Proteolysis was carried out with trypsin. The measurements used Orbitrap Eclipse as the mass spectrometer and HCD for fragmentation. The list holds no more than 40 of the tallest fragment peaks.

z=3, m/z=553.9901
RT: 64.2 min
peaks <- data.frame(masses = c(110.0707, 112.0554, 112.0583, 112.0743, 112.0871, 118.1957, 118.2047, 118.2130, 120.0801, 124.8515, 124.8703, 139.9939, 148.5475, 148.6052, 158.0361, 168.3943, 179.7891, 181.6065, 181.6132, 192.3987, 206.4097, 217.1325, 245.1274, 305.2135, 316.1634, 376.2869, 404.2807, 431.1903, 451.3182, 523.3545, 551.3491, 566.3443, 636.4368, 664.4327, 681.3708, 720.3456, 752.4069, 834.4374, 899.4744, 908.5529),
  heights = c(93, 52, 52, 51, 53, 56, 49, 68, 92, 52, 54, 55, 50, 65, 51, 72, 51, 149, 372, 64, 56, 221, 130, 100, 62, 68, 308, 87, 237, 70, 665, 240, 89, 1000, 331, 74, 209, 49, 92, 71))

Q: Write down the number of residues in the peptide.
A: A total of 9 residues.

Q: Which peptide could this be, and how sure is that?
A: (tmtpro)-VFLPFADDK(tmtpro)
Confidence in the match: confident

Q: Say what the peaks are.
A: imm F at 120.0801, int(PF-CO) at 217.1325, int(PF) at 245.1274, cleaved tag at 305.2135, int(PFA) at 316.1634, a1 at 376.2869, b1 at 404.2807, int(PFAD) at 431.1903, y1 at 451.3182, a2 at 523.3545, b2 at 551.3491, y2 at 566.3443, a3 at 636.4368, b3 at 664.4327, y3 at 681.3708, y4 at 752.4069, y5 at 899.4744, b5 at 908.5529